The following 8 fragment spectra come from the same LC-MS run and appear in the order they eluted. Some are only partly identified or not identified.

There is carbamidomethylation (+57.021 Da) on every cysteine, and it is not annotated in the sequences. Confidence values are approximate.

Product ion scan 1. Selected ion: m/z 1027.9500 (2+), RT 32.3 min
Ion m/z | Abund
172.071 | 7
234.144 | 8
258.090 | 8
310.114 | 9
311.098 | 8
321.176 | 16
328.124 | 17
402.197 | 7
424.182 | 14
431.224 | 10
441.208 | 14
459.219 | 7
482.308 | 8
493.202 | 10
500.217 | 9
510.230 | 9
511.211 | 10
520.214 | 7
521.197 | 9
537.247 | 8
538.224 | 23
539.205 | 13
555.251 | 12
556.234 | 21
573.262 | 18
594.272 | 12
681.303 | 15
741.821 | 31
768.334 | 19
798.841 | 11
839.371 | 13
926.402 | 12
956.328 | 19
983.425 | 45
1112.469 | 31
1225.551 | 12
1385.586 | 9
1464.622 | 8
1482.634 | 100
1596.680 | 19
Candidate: GNSSLNPCLEGSASSGSESSK - 99%
From protein: Methylenetetrahydrofolate reductase (NADPH) (MTHFR, P42898); Protein's organism: Homo sapiens; Observed mass: 2053.885 Da
Ions assigned: 1482.634 (y15), 983.425 (y11), 741.821 (y15²⁺), 1112.469 (y12), 556.234 (b6-NH3), 768.334 (y8), 1596.680 (y16), 573.262 (b6), 328.124 (b4-H2O), 321.176 (y3), 681.303 (y7), 441.208 (b5-H2O), 839.371 (y9), 594.272 (y6), 1225.551 (y13), 926.402 (y10), 555.251 (b6-H2O), 798.841 (y16²⁺), 431.224 (a5), 1385.586 (y14), 500.217 (internal PCLE), 234.144 (y2), 1464.622 (y15-H2O), 537.247 (y5), 258.090 (internal PC), 172.071 (b2), 402.197 (internal NSSL), 459.219 (b5)

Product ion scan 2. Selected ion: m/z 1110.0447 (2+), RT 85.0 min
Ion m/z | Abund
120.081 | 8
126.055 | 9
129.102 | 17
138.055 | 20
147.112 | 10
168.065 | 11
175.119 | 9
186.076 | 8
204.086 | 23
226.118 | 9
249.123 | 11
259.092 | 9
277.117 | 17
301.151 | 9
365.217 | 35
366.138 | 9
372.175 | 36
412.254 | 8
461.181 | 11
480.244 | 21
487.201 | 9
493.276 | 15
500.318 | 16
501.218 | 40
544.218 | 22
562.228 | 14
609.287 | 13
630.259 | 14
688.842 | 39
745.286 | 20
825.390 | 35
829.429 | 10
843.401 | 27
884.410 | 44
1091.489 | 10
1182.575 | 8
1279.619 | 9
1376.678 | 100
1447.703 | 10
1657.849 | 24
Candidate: CTAGATPLAPPGLQPPAEDEAR - 90%
From protein: Ryanodine receptor 1 (RYR1, P21817); Protein's organism: Homo sapiens; Observed mass: 2218.075 Da
Ions assigned: 1376.678 (y13), 884.410 (y8), 688.842 (y13²⁺), 365.217 (internal PPGL), 825.390 (b9-H2O), 843.401 (b9), 1657.849 (y16), 544.218 (b6-H2O), 493.276 (internal PPGLQ), 562.228 (b6), 461.181 (b5), 829.429 (y16²⁺), 1447.703 (y14), 1279.619 (y12), 175.119 (y1), 226.118 (internal QP), 301.151 (internal TAGA), 1182.575 (y11)

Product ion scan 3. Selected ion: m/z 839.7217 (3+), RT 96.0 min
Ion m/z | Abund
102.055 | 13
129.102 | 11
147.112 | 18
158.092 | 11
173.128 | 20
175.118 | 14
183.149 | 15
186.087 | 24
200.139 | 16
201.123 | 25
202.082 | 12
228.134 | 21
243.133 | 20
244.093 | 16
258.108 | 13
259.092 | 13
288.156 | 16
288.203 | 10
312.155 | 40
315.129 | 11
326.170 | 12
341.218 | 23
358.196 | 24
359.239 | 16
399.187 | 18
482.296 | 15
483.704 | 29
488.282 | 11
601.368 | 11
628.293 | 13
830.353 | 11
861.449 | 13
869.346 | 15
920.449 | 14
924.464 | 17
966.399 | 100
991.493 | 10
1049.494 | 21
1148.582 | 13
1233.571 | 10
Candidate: SLSPVDPVEPISNSEPSMNSDMGK - 90%
From protein: Vezatin (VEZT, Q9HBM0); Protein's organism: Homo sapiens; Observed mass: 2516.143 Da
Ions assigned: 966.399 (y9), 312.155 (internal PVD), 483.704 (y9²⁺), 201.123 (b2), 173.128 (a2), 399.187 (internal SPVD), 147.112 (y1), 924.464 (b9), 288.156 (b3), 869.346 (y8), 102.055 (immonium E), 628.293 (internal PISNSE), 326.170 (internal PVE), 129.102 (y1-H2O)

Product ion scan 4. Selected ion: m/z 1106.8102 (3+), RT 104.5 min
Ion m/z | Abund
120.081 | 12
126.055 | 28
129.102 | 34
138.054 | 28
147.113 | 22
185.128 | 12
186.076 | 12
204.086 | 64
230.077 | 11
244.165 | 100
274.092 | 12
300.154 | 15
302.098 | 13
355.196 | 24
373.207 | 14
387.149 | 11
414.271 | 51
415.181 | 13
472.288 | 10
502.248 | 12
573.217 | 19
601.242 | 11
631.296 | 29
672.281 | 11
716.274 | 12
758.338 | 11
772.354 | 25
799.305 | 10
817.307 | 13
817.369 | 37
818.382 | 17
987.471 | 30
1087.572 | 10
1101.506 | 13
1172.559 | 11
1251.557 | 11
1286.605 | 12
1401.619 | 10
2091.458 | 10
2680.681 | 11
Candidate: LADDADDTPMEESALQNTN[Deamidated]NANGIWEEEPK - 85%; else LADDADDTPMEESALQN[Deamidated]TNNANGIWEEEPK - 5%
Same sequence; the site is what is uncertain.
From protein: DNA-directed RNA polymerase I subunit RPA43 (POLR1F, Q3B726); Protein's organism: Homo sapiens; Observed mass: 3317.409 Da
Ions assigned, assuming the first: 244.165 (y2), 817.369 (y6), 129.102 (y1-H2O), 987.471 (y8), 631.296 (y5), 355.196 (y3-H2O), 147.113 (y1), 300.154 (b3), 373.207 (y3), 415.181 (b4), 1101.506 (y9), 302.098 (internal ADD), 817.307 (b8), 1286.605 (y11), 185.128 (b2), 716.274 (b7), 502.248 (y4), 1251.557 (y22²⁺), 1172.559 (y10), 601.242 (b6), 230.077 (internal N[Deamidated]N), 799.305 (b8-H2O), 1401.619 (y12)

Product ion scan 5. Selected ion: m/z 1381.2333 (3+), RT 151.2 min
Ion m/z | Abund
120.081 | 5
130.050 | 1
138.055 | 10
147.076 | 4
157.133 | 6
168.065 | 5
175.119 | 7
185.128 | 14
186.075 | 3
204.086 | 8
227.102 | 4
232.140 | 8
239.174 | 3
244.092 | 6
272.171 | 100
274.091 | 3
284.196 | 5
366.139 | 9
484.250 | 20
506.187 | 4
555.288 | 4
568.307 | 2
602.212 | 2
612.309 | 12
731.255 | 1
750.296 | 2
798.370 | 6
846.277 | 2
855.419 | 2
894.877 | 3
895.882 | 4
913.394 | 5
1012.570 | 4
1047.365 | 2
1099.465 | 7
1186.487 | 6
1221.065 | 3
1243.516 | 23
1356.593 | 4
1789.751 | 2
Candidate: ALVPEMEDEDEEDDSEDAINEFDFLGSGEDGEGAPDPR selected as M+1 - 90%
From protein: Striatin-4 (STRN4, Q9NRL3); Protein's organism: Homo sapiens; Observed mass: 4140.678 Da (M+1 peak)
Ions assigned: 272.171 (y2), 1243.516 (y13), 484.250 (y4), 185.128 (b2), 612.309 (y6), 175.119 (y1), 1099.465 (y11), 244.092 (internal NE), 798.370 (y8), 157.133 (a2), 1186.487 (y12), 284.196 (b3), 913.394 (y9), 120.081 (immonium F), 227.102 (internal PE), 506.187 (internal NEFD), 1356.593 (y14), 555.288 (y5), 602.212 (internal PEMED), 731.255 (internal PEMEDE)

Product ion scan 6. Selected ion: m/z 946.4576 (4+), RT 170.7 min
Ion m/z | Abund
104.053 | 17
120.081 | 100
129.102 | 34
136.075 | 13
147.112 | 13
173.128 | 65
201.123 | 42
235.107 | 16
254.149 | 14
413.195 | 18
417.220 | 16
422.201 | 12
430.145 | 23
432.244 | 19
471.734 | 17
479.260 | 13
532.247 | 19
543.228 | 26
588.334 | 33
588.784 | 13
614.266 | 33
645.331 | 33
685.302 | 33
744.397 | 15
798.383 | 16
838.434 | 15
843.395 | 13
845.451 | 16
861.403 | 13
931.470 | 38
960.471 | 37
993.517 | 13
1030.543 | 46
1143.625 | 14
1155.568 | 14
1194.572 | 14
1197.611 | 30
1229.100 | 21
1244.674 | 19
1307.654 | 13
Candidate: RTVEGGSSSVFSMFDQTQIQEFKEAFTVIDQNR selected as M+1 - 90%
From protein: Myosin regulatory light chain 11 (MYL11, Q96A32); Protein's organism: Homo sapiens; Observed mass: 3781.801 Da (M+1 peak)
Ions assigned: 120.081 (immonium F), 960.471 (b10), 645.331 (y5), 1229.100 (y20²⁺), 532.247 (y4), 471.734 (b10-H2O²⁺), 104.053 (immonium M), 417.220 (y3), 845.451 (y7), 744.397 (y6), 1155.568 (y19²⁺), 1194.572 (b12), 588.784 (b12-H2O²⁺), 843.395 (b9-H2O), 861.403 (b9), 422.201 (b9-H2O²⁺)

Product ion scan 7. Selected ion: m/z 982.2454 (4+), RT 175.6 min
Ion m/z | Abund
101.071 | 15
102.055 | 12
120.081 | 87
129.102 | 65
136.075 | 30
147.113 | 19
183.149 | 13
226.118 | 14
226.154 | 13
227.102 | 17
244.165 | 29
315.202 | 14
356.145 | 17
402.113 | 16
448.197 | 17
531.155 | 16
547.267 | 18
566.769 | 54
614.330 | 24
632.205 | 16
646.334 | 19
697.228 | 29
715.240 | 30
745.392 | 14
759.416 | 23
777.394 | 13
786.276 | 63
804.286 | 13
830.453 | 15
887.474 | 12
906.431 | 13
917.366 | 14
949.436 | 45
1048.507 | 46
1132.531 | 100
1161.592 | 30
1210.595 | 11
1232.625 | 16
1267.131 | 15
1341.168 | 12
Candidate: YFHVVIAGPQDSPFEGGTFKLELFLPEEYPMAAPK selected as M+1 - 90%
From protein: Ubiquitin-conjugating enzyme E2 N (UBE2N, P61088); Protein's organism: Homo sapiens; Observed mass: 3924.952 Da (M+1 peak)
Ions assigned: 1132.531 (y10), 120.081 (immonium F), 129.102 (y1-H2O), 566.769 (y10²⁺), 136.075 (immonium Y), 244.165 (y2), 614.330 (y6), 759.416 (b6), 646.334 (b5), 147.113 (y1), 547.267 (b4), 448.197 (b3), 356.145 (internal PEE), 227.102 (internal PE), 830.453 (b7), 101.071 (immonium Q), 1267.131 (b23²⁺), 315.202 (y3), 226.118 (internal PQ), 226.154 (y2-H2O), 777.394 (y7), 906.431 (y8), 1341.168 (y24-NH3²⁺), 887.474 (b8), 102.055 (immonium E), 1210.595 (b22²⁺)

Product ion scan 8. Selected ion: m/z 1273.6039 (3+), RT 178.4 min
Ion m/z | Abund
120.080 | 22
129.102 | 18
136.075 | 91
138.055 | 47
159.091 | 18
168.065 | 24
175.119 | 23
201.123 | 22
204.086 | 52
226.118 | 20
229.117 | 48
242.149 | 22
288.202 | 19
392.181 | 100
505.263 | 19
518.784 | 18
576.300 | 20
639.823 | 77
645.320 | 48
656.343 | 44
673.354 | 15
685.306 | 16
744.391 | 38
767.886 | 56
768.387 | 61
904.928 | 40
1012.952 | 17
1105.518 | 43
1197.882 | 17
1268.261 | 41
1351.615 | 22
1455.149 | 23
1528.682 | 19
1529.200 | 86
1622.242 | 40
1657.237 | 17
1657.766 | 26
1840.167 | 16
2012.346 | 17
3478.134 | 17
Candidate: DLYLASVFHATAFELDTDGNPFDQDIYGREELR selected as M+1 - 80%; else DLYLASVFHATAFELDTDGN[Deamidated]PFDQDIYGREELR - 5%
A deamidated peptide is hard to tell from a heavier isotope of the unmodified one.
From protein: Serpin H1 (SERPINH1, P50454); Protein's organism: Homo sapiens; Observed mass: 3817.790 Da (M+1 peak)
Ions assigned, assuming the first: 392.181 (b3), 136.075 (immonium Y), 639.823 (y10²⁺), 645.320 (b12²⁺), 229.117 (b2), 904.928 (y15²⁺), 744.391 (b7-H2O), 175.119 (y1), 1455.149 (y25²⁺), 120.080 (immonium F), 201.123 (a2), 576.300 (b5), 288.202 (y2), 505.263 (b4), 1528.682 (y26²⁺)

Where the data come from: The sample derives from Homo sapiens. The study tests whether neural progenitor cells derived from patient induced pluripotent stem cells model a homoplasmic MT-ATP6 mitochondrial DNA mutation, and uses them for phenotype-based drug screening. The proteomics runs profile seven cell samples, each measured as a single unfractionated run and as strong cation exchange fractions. The sample: method: strong cation exchange fractionation; extract: strong cation exchange peptide fraction; fraction: SCX fraction 2. The proteins had been digested by trypsin. Fragmentation | HCD.